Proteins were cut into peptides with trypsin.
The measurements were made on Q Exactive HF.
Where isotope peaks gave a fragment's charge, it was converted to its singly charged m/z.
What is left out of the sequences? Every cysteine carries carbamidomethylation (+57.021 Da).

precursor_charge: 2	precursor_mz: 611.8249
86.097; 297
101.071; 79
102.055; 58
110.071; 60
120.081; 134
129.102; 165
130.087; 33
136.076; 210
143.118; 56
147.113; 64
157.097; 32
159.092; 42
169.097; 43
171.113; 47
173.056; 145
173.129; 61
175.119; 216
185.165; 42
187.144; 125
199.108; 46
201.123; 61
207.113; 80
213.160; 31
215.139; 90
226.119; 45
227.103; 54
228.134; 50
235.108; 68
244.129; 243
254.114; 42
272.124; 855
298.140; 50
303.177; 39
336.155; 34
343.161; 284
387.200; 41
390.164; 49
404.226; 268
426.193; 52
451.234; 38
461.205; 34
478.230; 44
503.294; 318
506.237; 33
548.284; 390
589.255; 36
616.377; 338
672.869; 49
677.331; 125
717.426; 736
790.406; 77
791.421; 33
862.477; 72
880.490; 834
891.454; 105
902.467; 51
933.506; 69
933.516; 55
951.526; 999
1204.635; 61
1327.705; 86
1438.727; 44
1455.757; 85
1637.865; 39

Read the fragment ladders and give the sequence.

A precursor at m/z 611.8249 with charge 2+ means a neutral mass of 1221.635 Da.

y series, C-terminal residue first, counted from water plus a proton (19.018):
y1 175.119: +156.101 = R
y2 303.177: +128.058 = Q
y3 404.226: +101.049 = T
y4 503.294: +99.068 = V
y5 616.377: +113.083 = L/I
y6 717.426: +101.049 = T
y7 880.490: +163.064 = Y
y8 951.526: +71.036 = A
From: last y ion; to: whole peptide (MH+); difference: 271.12 = a mass that would fit D + R

The b series goes from the N-terminus, and its starting value is a proton (1.007):
b2 173.056: +172.049 = a mass that would fit D + G
b3 272.124: +99.068 = V
b4 343.161: +71.037 = A

Partial sequence: <gap 172.049>VAYTLVTQR. L = Leu or Ile.

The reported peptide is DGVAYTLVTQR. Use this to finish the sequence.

- DG: calculated 172.048, observed 172.049
Whole peptide: calculated 1221.635 Da, measured 1221.635.

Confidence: very high
Peaks accounted for:
ion	m/z
y1	175.119
y2	303.177
y3	404.226
y4	503.294
y5	616.377
y6	717.426
y7	880.490
y8	951.526
b2	173.056
b3	272.124
b4	343.161
y3-NH3	387.200
y7-H2O	862.477
y8-H2O	933.516
b3-H2O	254.114
b6-H2O	589.255
b9-H2O	902.467
a3	244.129
internal GV-CO	129.102
internal VA-CO	143.118
internal GV	157.097
internal VA	171.113
internal VT-CO	173.129
internal LV-CO	185.165
internal TL-CO	187.144
internal VT	201.123
internal AY-CO	207.113
internal LV	213.160
internal TL	215.139
internal GVA	228.134
internal AY	235.108
internal AYT	336.155
Imm-L/I	86.097
Imm-Q	101.071
Imm-Y	136.076